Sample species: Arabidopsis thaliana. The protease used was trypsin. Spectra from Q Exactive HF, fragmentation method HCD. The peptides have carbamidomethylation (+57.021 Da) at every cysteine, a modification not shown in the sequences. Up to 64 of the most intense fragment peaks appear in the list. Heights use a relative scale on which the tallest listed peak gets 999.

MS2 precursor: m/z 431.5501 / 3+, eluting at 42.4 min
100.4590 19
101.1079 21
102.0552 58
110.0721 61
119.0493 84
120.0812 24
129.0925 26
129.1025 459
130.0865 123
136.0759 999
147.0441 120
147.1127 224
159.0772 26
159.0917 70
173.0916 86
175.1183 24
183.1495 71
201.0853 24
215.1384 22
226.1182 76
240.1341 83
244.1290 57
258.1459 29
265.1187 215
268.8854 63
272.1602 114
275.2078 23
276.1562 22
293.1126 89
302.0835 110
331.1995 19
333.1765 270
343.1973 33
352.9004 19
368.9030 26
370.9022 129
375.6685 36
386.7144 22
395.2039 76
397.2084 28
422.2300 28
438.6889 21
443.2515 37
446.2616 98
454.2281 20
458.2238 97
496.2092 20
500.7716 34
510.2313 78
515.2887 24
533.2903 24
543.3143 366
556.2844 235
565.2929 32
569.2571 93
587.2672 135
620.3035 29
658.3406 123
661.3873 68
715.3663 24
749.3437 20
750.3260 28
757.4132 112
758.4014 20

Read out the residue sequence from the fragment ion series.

The 3+ precursor at m/z 431.5501 corresponds to a neutral mass of 1291.628 Da.

In the y series, reading runs from the C-terminus and begins at water plus a proton (19.018):
y1 147.1127: +128.0949 = K
y2 276.1562: +129.0435 = E
y3 333.1765: +57.0203 = G
y4 446.2616: +113.0851 = L/I
y5 543.3143: +97.0527 = P
y6 658.3406: +115.0263 = D
y7 757.4132: +99.0726 = V
Delta mass, final y ion to intact peptide (MH+): 535.22 = a gap, left open

b-ion series, N-terminus onward, starting at 1.007 (a proton):
b2 293.1126: +292.1053 = a gap that may be E + Y (this step gives no order)
b ion 750.3260: +457.2134 = a gap, left open

Given the precursor mass, the b ion at 293.1126 and the y ion at 757.4132 break bonds that are 243.12 apart: a gap that may be D + K, or G + W, or R + S (this step gives no order)

These singly charged ions give only part of the sequence: <gap 292.1053><gap 243.12>VDPLGEK. L is written for L/I.

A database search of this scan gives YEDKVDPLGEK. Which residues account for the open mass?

292.1053: YE, 292.106 by calculation
243.12: DK, 243.122 by calculation
Calculated mass 1291.630 Da; observed 1291.628 Da.

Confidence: confident
Peak labels:
imm K 101.1079
imm E 102.0552
y1-18 129.1025
y1-17 130.0865
imm Y 136.0759
y1 147.1127
internal-DK 244.1290
y2-18 258.1459
a2 265.1187
y5^2+ 272.1602
y2 276.1562
b2 293.1126
y3 333.1765
internal-DKV 343.1973
b6^2+ 375.6685
internal-PLGE 397.2084
y8^2+ 443.2515
y4 446.2616
internal-DKVD 458.2238
y9^2+ 500.7716
y5 543.3143
y10-18^2+ 556.2844
y10^2+ 565.2929
y6 658.3406
b6 750.3260
y7 757.4132